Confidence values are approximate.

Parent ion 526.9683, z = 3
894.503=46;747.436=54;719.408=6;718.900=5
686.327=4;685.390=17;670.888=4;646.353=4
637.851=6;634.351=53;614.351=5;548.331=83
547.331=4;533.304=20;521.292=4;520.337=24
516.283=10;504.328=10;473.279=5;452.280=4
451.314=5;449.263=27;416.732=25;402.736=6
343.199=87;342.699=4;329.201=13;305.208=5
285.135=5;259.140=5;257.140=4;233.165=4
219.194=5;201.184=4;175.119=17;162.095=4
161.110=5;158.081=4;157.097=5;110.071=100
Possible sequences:
1. [iTRAQ8plex]-SGVHFLTGSITR (very strong)
PTMs: an iTRAQ 8-plex tag on the N-terminus
Mass error: -0.1 ppm
Backbone bonds with an ion: 7 of 11
From protein: Uncharacterized protein (PTTT1_LOCUS37739, A0A8J9T1S9)
Position in protein: 142-153
Organism: Phaeodactylum tricornutum
Measured neutral mass: 1577.883 Da
Residues the ladder does not order: S1-G2, G8-T11
What each peak is: 175.119: y1 +R, 533.304: y5, 634.351: y6 +T, 747.436: y7 +L, 894.503: y8 +F, 516.283: y9^2 +H, 449.263: b2 +[iTRAQ8plex]-SG, 548.331: b3 +V, 685.390: b4 +H, 343.199: b4^2, 416.732: b5^2 +F, 473.279: b6^2 +L, 259.140: y2-17, 520.337: a3, 521.292: parent-17^3, 157.097: int(GV), 257.140: int(HF-28), 285.135: int(HF), 110.071: immonium H

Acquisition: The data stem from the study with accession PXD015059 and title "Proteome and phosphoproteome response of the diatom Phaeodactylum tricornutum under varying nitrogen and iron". The biological source of the sample is Phaeodactylum tricornutum. The diatom Phaeodactylum tricornutum was grown under varying iron levels over a diel cycle, or under short-term nitrogen changes with different nitrogen sources. The proteome and phosphoproteome were profiled with iTRAQ labelling to find phosphorylation changes tied to nutrient status. Sample conditions: material: cells. The digesting enzyme was trypsin. MS instrument: LTQ Orbitrap Velos.